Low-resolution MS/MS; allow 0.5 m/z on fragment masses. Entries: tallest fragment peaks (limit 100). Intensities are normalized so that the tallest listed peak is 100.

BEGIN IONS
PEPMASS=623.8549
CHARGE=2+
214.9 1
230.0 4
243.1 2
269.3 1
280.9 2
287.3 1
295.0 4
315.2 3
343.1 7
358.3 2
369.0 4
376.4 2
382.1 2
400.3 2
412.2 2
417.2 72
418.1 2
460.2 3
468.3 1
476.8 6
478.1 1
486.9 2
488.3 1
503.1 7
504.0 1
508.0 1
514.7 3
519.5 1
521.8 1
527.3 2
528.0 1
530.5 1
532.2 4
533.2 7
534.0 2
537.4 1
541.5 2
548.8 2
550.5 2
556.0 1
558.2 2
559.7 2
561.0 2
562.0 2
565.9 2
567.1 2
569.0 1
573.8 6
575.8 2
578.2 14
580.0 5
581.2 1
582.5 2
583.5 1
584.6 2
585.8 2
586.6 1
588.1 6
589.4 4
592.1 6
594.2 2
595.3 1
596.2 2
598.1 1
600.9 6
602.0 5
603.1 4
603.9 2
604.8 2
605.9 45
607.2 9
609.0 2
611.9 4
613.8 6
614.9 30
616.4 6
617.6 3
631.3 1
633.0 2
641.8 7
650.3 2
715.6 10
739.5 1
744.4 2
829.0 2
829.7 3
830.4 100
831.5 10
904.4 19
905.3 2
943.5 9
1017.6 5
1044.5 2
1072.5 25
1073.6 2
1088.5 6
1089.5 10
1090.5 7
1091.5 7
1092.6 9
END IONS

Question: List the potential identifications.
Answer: {"[TMT6plex]-IC[Carbamidomethyl]IVDIER": "confident"}

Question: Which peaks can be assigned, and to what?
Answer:
830.4  b5
417.2  y3
614.9  parent-H2O²⁺
1072.5  b7
904.4  y7
715.6  b4
831.5  b5 13C
943.5  b6
503.1  b2
343.1  b1
616.4  b3
532.2  y4
315.2  a1
744.4  y6
1073.6  b7 13C
418.1  y3 13C
905.3  y7 13C
504.0  b2 13C

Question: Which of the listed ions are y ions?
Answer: y3, y4, y6 and y7.

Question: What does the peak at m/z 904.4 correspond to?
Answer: The ion observed at m/z 904.4 is y7. It represents the last 7 residues (CIVDIER), charge 1+.

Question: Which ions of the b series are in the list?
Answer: b1, b2, b3, b4, b5, b6 and b7.